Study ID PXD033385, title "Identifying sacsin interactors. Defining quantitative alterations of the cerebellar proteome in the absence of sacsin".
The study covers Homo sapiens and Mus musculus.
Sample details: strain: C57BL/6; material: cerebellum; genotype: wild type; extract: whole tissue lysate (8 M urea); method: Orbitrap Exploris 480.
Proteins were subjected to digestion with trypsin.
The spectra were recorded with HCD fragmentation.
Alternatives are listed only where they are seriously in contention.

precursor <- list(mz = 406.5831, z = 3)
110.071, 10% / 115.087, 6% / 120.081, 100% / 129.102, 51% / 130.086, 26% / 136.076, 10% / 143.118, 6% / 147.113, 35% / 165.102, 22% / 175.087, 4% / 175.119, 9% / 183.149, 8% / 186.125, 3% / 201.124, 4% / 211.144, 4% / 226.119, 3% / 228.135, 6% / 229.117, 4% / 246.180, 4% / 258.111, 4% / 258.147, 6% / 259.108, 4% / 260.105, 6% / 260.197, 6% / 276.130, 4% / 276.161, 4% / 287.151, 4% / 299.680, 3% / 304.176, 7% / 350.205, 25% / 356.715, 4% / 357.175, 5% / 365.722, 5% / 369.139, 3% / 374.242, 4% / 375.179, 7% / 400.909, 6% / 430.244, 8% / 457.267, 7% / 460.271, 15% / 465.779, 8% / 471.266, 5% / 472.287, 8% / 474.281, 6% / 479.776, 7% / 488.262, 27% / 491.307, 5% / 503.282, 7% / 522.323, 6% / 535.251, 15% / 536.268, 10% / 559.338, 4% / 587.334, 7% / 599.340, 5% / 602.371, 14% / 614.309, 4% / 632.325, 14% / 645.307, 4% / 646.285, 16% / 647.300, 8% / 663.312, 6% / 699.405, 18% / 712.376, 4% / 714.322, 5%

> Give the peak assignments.
147.113: y1+ +K
260.197: y2+ +I
304.176: b2+ +FR
474.281: b4+ +IG
602.371: b5+ +K
365.722: b6++ +Q
430.244: b7++ +E
479.776: b8++ +V
129.102: y1-H2O+
130.086: y1-NH3+
599.340: y5-NH3+
299.680: y5-H2O++
287.151: b2-NH3+
356.715: b6-H2O++
471.266: b8-NH3++
400.909: prec-NH3+++
357.175: QEV internal
120.081: imm(F)

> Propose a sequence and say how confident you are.
FRIGKQEVIK, probability 99%
Probably co-isolated: RMSLVEEGAVK, charge 3, m/z 406.89; its peaks: y2+ 246.180, y4+ 374.242, b3+ 375.179, b4+ 488.262, y5+ 503.282, b5+ 587.334, y6+ 632.325